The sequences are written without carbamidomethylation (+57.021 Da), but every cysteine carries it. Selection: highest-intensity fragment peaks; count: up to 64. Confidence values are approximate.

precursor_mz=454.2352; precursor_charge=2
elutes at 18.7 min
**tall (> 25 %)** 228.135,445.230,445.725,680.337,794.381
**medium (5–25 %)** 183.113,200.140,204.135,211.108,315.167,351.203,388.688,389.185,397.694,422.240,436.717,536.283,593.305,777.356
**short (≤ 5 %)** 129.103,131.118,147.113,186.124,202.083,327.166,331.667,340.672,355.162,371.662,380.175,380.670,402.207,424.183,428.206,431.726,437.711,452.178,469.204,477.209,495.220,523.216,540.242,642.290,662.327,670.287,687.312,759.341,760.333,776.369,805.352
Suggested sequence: LNSGNAFGK (high, 99%)
Mods: none | Formula: C39H62N12O13 | Mass error: -0.1 ppm | Share of listed intensity explained: 88%
Peak annotations: 680.337 -> y7, 445.725 -> prec-NH3^2, 228.135 -> b2, 445.230 -> prec-H2O^2, 794.381 -> y8, 211.108 -> b2-NH3, 593.305 -> y6, 204.135 -> y2, 777.356 -> y8-NH3, 351.203 -> y3, 200.140 -> a2, 388.688 -> y8-H2O^2, 315.167 -> b3, 397.694 -> y8^2, 422.240 -> y4, 536.283 -> y5, 662.327 -> y7-H2O, 776.369 -> y8-H2O, 331.667 -> y7-H2O^2, 147.113 -> y1, 540.242 -> b6-NH3, 687.312 -> b7-NH3, 355.162 -> b4-NH3, 340.672 -> y7^2, 469.204 -> b5-NH3, 202.083 -> internal-NS, 129.103 -> y1-H2O, 186.124 -> y2-H2O

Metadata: Frag. method: HCD. Material: synthetic peptides.